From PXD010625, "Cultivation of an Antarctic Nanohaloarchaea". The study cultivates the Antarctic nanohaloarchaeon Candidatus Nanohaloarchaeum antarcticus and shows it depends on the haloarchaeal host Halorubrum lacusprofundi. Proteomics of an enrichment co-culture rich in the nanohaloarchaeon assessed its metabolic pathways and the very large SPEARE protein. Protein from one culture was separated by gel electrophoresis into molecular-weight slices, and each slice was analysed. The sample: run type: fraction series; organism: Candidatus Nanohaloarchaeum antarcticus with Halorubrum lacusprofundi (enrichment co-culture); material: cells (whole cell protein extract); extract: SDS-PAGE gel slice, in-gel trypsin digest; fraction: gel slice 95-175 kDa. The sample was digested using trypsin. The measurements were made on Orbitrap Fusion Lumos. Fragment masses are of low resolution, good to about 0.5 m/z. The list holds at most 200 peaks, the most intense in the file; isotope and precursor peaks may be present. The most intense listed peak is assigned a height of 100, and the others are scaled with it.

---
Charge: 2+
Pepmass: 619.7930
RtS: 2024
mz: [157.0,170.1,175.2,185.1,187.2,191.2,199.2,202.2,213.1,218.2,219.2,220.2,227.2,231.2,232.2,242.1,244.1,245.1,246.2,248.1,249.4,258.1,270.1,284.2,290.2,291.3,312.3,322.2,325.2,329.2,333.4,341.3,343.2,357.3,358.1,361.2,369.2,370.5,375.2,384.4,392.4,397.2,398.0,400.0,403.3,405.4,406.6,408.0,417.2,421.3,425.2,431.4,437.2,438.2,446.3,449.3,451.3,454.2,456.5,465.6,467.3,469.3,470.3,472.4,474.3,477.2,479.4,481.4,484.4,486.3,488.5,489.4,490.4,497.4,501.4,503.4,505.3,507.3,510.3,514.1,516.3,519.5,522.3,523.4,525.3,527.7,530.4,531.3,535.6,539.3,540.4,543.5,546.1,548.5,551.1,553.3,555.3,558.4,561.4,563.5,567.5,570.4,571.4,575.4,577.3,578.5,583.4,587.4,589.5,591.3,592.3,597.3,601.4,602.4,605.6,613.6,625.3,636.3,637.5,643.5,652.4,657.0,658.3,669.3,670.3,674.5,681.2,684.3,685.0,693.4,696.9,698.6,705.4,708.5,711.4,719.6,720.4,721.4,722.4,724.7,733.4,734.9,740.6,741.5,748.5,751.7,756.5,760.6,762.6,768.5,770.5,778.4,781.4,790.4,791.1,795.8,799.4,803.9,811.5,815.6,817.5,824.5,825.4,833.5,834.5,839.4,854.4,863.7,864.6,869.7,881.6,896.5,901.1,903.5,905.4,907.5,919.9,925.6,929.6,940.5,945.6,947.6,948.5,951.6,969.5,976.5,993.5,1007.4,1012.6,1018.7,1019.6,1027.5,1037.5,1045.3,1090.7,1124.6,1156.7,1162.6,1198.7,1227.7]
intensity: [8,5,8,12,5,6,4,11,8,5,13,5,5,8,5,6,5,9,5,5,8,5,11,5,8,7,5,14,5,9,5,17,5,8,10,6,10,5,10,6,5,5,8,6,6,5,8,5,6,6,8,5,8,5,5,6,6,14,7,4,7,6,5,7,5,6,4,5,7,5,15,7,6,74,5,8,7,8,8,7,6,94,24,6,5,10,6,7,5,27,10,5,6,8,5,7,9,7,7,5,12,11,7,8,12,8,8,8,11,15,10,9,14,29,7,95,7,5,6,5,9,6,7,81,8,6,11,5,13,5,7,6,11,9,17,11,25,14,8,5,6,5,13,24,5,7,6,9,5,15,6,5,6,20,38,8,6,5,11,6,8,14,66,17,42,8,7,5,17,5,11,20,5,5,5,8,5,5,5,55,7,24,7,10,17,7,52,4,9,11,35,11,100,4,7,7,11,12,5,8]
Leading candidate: SNPDGVFAEFR [confident]
Mods: none | Elemental formula: C55H79N15O18 | Error: -1.1 ppm | Explained intensity: 23% | Precursor neutral mass: 1237.571 Da | Order taken from the database: S1-N2
What each peak is:
y_1: 175.2
b_2-NH3: 185.1
b_2: 202.2
y_2: 322.2
b_4-NH3: 397.2
y_3: 451.3
b_5-NH3: 454.2
y_4-NH3: 505.3
y_9^2+: 519.5
y_4: 522.3
y_4 isotope: 523.4
b_6-NH3: 553.3
y_5: 669.3
y_5 isotope: 670.3
y_6: 768.5
y_7: 825.4
y_8: 940.5
y_9: 1037.5